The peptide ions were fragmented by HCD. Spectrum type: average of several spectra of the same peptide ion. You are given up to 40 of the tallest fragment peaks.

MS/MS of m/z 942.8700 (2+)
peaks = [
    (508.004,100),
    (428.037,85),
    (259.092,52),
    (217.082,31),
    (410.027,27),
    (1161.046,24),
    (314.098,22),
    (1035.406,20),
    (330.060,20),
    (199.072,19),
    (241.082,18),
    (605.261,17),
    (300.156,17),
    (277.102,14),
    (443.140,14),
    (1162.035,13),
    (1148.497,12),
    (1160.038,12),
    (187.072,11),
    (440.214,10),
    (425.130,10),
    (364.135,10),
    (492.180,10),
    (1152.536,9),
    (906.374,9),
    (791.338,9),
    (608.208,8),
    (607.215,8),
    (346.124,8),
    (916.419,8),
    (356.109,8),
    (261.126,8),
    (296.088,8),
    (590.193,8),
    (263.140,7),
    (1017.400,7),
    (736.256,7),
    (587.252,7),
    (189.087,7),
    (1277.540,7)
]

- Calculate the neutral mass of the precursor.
  1883.725 Da, the result of (m/z minus 1.00728) times 2.

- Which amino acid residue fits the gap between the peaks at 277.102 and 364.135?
  The residue matching the gap of 87.033 is serine (S), residue mass 87.032.

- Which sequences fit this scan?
  DAISAM(+15.99)WDELEEDSEE - 99%

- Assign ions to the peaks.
  187.072 (b2) | 259.092 (y2-H2O) | 277.102 (y2) | 300.156 (b3) | 346.124 (y3-H2O) | 364.135 (y3) | 440.214 (b5-H2O) | 587.252 (b6-H2O) | 590.193 (y5-H2O) | 605.261 (b6) | 608.208 (y5) | 791.338 (b7) | 906.374 (b8) | 1017.400 (b9-H2O) | 1035.406 (b9) | 1148.497 (b10) | 1277.540 (b11)

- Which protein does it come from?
  Chaperone protein YcdY (ycdY, P75915), residues 169 to 184.

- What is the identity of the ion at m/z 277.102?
  The identity of the m/z 277.102 peak is y2: the last 2 residues (EE), charge 1+.

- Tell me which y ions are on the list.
  y2, y3 and y5.